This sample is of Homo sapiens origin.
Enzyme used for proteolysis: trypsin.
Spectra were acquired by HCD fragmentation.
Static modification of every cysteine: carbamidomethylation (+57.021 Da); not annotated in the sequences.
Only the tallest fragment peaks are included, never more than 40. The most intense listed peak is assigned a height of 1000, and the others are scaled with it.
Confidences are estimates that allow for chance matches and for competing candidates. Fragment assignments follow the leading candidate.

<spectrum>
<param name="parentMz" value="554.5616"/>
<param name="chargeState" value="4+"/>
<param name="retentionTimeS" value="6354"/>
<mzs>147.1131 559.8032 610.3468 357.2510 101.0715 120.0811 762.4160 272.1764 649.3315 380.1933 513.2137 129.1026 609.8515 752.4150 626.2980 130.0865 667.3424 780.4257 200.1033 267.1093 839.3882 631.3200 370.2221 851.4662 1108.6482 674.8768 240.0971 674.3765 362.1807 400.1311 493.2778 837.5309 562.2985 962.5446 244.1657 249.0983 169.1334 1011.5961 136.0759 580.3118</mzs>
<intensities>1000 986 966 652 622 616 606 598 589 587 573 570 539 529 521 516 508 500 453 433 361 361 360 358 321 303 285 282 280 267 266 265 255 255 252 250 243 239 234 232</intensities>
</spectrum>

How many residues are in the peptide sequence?
It has 21 residues.

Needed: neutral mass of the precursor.
Multiplying (m/z − 1.00728) by 4 gives a neutral mass of 2214.217 Da.

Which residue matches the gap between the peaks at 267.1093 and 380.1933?
The gap equals 113.0840 and corresponds to leucine or isoleucine (L/I), which has a residue mass of 113.0841.

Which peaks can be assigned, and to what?
* 147.11 = y1 +K
* 357.25 = y3 +PI
* 837.53 = y8
* 1011.60 = y10 +SS
* 1108.65 = y11 +P
* 370.22 = y11 3+
* 267.11 = b2 +EH
* 380.19 = b3 +I
* 493.28 = b4 +L
* 580.31 = b5 +S
* 667.34 = b6 +S
* 780.43 = b7 +L
* 851.47 = b8 +A
* 129.10 = y1-H2O
* 130.09 = y1-NH3
* 609.85 = y12-H2O 2+
* 610.35 = y12-NH3 2+
* 674.38 = y13-NH3 2+
* 249.10 = b2-H2O
* 362.18 = b3-H2O
* 562.30 = b5-H2O
* 649.33 = b6-H2O
* 762.42 = b7-H2O
* 200.10 = int(AQ)
* 101.07 = immonium Q
* 674.88 = y13-NH3 2+ isotope

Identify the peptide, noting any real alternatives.
EHILSSLAQQPSSPGRAVPIK [99%]

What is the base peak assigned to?
The signal at m/z 147.1131 is annotated y1: the last residue (K), charge 1+.